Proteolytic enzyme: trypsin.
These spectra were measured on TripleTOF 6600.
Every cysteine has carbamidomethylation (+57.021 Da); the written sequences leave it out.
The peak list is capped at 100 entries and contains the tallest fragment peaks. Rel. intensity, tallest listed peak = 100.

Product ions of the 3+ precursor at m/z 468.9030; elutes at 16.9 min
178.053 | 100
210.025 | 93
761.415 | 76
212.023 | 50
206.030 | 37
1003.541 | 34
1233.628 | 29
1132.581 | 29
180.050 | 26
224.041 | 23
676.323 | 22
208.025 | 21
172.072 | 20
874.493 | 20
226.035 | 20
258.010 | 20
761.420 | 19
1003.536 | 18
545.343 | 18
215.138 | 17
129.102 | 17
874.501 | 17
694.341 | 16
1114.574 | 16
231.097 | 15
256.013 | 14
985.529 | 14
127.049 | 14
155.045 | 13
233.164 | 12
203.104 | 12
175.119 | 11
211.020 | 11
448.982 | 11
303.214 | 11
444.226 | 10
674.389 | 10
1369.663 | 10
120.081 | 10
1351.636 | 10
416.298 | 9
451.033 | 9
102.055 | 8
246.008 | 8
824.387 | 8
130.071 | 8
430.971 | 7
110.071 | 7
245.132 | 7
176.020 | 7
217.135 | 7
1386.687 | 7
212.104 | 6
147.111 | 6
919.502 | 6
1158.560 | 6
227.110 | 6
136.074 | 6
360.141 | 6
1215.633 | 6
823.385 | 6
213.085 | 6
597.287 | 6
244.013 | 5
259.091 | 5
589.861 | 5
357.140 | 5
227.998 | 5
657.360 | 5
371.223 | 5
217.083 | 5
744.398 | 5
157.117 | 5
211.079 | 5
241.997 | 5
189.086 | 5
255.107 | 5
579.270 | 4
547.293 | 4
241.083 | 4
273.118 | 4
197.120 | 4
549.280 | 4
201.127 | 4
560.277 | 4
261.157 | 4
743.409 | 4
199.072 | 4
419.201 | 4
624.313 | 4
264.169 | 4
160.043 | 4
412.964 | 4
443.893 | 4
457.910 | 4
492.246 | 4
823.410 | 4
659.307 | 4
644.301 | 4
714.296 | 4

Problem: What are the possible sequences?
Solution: {"GNTEEISEELKR": "99%"}

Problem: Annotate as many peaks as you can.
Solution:
761.42: y6
1003.54: y8
1233.63: y10
1132.58: y9
172.07: b2
545.34: y4
874.50: y7
1114.57: y9-H2O
985.53: y8-H2O
155.05: b2-NH3
175.12: y1
303.21: y2
674.39: y5
416.30: y3
102.06: Imm-E
360.14: internal TEE
1215.63: y10-H2O
657.36: y5-NH3
744.40: y6-NH3
255.11: b3-H2O
273.12: b3
743.41: y6-H2O
264.17: y4-H2O^2+
714.30: b7-NH3

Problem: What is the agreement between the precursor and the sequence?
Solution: m/z calculated: 468.9037. Resulting error: -1.5 ppm.

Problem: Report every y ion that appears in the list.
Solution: y1, y2, y3, y4, y5, y6, y7, y8, y9 and y10.

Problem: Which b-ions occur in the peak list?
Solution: b2 and b3.